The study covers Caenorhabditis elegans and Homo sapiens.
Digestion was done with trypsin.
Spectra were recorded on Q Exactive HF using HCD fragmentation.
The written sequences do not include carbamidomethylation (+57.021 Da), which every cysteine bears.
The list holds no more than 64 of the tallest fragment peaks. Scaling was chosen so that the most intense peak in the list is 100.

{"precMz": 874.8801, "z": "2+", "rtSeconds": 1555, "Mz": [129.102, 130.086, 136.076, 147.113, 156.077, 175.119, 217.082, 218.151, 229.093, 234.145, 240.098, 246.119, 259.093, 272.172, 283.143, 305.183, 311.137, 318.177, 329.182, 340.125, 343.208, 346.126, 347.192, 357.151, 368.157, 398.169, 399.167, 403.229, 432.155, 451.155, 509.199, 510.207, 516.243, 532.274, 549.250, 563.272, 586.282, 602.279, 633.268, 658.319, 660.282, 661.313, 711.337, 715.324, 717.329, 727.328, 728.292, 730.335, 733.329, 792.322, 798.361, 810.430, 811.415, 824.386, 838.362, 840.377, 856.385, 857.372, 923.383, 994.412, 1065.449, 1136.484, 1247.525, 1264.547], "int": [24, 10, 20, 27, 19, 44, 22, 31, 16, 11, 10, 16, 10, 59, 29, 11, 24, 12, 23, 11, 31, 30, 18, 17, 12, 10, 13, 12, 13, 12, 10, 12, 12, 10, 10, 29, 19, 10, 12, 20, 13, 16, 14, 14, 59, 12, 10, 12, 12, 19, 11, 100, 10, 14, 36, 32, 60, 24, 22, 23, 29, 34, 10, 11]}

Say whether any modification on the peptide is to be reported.
No modification to report.

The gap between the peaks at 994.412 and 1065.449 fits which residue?
The peaks are 71.037 apart, matching alanine (A) with residue mass 71.037.

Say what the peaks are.
y1-H2O at 129.10; y1-NH3 at 130.09; y1 at 147.11; b3 at 229.09; y2 at 234.15; y3 at 305.18; b4-NH3 at 340.13; b4 at 357.15; y5 at 549.25; y6-NH3 at 660.28; y8 at 923.38; y9 at 994.41; y10 at 1065.45; y11 at 1136.48; y12-NH3 at 1247.53; y12 at 1264.55

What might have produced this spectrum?
GGNQQQAAAMDQEDASK
Confidence: near certain
Lower-ranked matches: none

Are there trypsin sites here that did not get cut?
No missed sites.